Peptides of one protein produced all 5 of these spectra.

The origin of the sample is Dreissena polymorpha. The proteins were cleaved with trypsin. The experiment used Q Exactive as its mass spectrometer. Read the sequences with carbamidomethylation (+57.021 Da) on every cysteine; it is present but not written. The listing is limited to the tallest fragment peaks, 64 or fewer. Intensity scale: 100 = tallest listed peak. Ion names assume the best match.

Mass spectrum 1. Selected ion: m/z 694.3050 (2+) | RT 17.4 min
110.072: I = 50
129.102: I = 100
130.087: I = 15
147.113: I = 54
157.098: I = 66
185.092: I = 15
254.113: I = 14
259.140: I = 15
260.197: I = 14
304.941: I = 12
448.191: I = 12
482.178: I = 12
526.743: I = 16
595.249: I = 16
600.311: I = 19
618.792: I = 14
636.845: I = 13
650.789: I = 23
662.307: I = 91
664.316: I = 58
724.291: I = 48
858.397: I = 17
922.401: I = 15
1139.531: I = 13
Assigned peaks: y1 147.113, y2 260.197, y5 664.316, y7 922.401, y11++ 650.789, b2 185.092, b6 595.249, b7 724.291, y1-H2O 129.102, y1-NH3 130.087, y11-CH4SO++ 618.792, b3-H2O 254.113, b5-H2O 448.191, a2 157.098, parent-CH4SO++ 662.307, imm(H) 110.072
Candidates:
1) SPSGHEEPCM[Oxidation]LK - 99%

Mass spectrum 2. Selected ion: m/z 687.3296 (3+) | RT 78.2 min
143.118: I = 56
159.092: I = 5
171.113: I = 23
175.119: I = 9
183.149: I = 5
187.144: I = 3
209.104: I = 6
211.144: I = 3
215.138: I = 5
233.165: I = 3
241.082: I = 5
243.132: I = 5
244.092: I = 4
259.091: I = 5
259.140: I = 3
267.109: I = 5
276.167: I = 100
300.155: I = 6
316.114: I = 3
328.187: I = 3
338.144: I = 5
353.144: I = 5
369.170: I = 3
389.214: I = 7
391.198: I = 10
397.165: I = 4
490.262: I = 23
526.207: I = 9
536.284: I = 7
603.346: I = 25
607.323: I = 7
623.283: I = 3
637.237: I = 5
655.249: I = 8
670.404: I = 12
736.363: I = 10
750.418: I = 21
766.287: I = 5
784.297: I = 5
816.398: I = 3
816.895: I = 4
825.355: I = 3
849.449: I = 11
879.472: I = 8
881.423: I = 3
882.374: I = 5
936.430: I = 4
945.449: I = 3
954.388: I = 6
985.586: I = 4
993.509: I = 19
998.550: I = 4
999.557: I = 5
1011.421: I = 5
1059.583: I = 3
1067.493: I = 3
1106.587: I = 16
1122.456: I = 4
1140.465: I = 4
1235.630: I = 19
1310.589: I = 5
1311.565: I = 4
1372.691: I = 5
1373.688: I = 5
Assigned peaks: y1 175.119, y2 276.167, y3 391.198, y4 490.262, y5 603.346, y6 750.418, y7 879.472, y8 993.509, y9 1106.587, y10 1235.630, y11 1372.691, y14++ 816.398, y16++ 945.449, b2 171.113, b3 300.155, b8 825.355, b9 954.388, b10 1067.493, b12 1310.589, y2-NH3 259.140, y16-H2O++ 936.430, a2 143.118, internal AH 209.104, internal LE-CO 215.138, internal EE-H2O 241.082, internal LE 243.132, internal NE 244.092, internal EE 259.091, internal HE 267.109, internal EEG 316.114, internal IVD 328.187, internal GMAH 397.165, y14++ isotope 816.895, y11 isotope 1373.688
Candidates:
1) GLEEGMAHEINEFIVDTR - 99%
Probably co-isolated: VKDVILESNPLLEAFGNAK/3 at m/z 686.38, with y4 389.214, y5 536.284, y6 607.323, y7 736.363, y8 849.449, b9 998.550, y10 1059.583

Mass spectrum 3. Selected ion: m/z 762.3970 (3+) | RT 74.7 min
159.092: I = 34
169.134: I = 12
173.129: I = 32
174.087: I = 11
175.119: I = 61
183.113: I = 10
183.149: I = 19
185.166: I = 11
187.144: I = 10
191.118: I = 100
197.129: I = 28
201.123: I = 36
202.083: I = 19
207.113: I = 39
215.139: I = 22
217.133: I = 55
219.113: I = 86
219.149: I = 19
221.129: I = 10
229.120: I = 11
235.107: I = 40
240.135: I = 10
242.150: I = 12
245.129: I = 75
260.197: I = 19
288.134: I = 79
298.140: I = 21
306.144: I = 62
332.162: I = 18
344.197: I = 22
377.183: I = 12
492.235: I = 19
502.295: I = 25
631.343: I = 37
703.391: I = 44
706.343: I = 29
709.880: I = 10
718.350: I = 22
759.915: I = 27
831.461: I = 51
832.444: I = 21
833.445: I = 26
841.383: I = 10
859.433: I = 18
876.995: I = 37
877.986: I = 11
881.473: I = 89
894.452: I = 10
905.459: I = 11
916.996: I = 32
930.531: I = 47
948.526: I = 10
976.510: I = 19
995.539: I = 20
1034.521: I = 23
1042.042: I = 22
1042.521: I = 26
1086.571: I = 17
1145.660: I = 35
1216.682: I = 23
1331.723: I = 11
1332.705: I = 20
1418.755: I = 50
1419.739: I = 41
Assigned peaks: y2 260.197, y5 502.295, y6 631.343, y8 831.461, y9 930.531, y11 1145.660, y12 1216.682, y13 1331.723, y14 1418.755, y14++ 709.880, y17++ 881.473, y18++ 916.996, b2 219.113, b3 306.144, b3-H2O 288.134, a2 191.118, internal VT-CO 173.129, internal VT-H2O 183.113, internal VT 201.123, internal SF-CO 207.113, internal PF-CO 217.133, internal VE 229.120, internal SF 235.107, internal PF 245.129, internal PFV 344.197, internal ASFA 377.183
Candidates:
1) FASFAPFVSDASKVTVEGNALK - 99%

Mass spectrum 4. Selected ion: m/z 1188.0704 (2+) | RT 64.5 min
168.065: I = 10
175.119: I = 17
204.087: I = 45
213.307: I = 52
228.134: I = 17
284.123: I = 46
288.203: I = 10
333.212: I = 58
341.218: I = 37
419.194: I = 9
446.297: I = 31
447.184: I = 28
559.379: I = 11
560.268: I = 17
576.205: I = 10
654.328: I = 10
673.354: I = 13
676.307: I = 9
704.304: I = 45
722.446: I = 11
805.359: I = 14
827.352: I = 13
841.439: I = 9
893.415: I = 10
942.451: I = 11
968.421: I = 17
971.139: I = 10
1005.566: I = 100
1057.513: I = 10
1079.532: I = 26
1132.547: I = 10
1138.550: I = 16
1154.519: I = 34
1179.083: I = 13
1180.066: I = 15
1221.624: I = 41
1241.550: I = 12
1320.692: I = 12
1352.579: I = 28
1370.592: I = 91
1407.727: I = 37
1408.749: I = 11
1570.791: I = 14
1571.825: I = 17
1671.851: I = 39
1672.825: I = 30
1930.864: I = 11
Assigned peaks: y3 333.212, y4 446.297, y5 559.379, y6 722.446, y9 1005.566, y11 1221.624, y12 1320.692, y13 1407.727, y14 1570.791, y15 1671.851, b7 704.304, b8 805.359, b9 968.421, b11 1154.519, b12 1241.550, b13 1370.592, b16++ 827.352, y20-H2O++ 1057.513, b3-NH3 284.123, b13-H2O 1352.579, a7 676.307, parent-H2O++ 1179.083, internal PGEY 447.184, internal PGEYL 560.268, internal PGEYLI 673.354
Candidates:
1) KDGSCGVTYSVSEPGEYLISVK - 99%

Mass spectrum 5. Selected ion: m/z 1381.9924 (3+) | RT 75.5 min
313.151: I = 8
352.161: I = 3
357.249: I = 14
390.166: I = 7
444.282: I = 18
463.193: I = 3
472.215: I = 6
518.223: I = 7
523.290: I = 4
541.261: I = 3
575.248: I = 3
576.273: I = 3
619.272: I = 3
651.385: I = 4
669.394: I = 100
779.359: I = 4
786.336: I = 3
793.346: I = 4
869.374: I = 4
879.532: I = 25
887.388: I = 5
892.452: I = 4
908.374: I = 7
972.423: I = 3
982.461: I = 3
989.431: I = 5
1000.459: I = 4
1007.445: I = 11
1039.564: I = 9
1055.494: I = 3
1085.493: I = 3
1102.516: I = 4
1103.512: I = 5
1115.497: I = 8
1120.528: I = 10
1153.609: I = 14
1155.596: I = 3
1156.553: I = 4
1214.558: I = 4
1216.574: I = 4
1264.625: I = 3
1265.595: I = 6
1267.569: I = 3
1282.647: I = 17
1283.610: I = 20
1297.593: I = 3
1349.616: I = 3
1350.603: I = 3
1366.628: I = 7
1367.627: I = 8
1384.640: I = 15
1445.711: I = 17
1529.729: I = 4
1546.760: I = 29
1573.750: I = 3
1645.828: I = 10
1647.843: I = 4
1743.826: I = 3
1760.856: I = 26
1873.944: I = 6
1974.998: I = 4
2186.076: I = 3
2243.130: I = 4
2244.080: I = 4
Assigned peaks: y3 357.249, y4 444.282, y6 669.394, y8 879.532, y9 1039.564, y10 1153.609, y11 1282.647, y12 1445.711, y13 1546.760, y14 1645.828, y15 1760.856, y16 1873.944, y17 1974.998, y19 2186.076, b4 472.215, b7 793.346, b8 908.374, b9 1007.445, b10 1120.528, b12 1384.640, b19++ 1085.493, y6-H2O 651.385, y11-H2O 1264.625, y13-NH3 1529.729, y15-NH3 1743.826, b9-H2O 989.431, b10-H2O 1102.516, b10-NH3 1103.512, b12-H2O 1366.628, internal PNT 313.151, internal PYE 390.166, internal PYEQ 518.223, internal PIPQS 523.290, internal PNTID 541.261, internal PYEQG 575.248, b12-H2O isotope 1367.627
Candidates:
1) NNKDGTYDVLYTPYEQGPNTIDVTYENCPIPQSPIK - 99%

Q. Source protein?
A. Uncharacterized protein (DPMN_118122, A0A9D4JN80).